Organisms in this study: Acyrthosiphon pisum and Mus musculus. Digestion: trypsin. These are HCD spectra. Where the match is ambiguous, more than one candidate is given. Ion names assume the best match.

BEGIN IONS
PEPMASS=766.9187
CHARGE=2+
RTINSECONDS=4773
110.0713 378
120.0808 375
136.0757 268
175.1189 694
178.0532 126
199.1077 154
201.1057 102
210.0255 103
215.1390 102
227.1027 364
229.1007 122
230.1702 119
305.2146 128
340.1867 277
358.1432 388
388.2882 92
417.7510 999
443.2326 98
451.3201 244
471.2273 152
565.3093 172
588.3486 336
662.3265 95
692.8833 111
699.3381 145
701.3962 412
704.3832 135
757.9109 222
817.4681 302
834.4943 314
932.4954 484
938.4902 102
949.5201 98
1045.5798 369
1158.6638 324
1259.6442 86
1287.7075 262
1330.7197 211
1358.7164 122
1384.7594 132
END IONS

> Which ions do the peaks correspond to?
175.1189 y1 +R; 565.3093 y4 +QYV; 834.4943 y6 +IR; 417.7510 y6++; 949.5201 y7 +D; 588.3486 y9++ +LI; 701.3962 y11++ +PE; 229.1007 b2 +MP; 358.1432 b3 +E; 471.2273 b4 +L; 699.3381 b6 +ID; 1259.6442 b10; 1358.7164 b11 +V; 704.3832 y5-NH3; 817.4681 y6-NH3; 932.4954 y7-NH3; 1045.5798 y8-NH3; 1158.6638 y9-NH3; 1287.7075 y10-NH3; 1384.7594 y11-NH3; 692.8833 y11-NH3++; 201.1057 a2; 443.2326 a4; 1330.7197 a11; 757.9109 precursor-H2O++; 199.1077 int PE-CO; 227.1027 int PE; 340.1867 int PEL; 136.0757 imm. Y

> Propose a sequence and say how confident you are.
MPELIDIRQYVR
Reliability: confident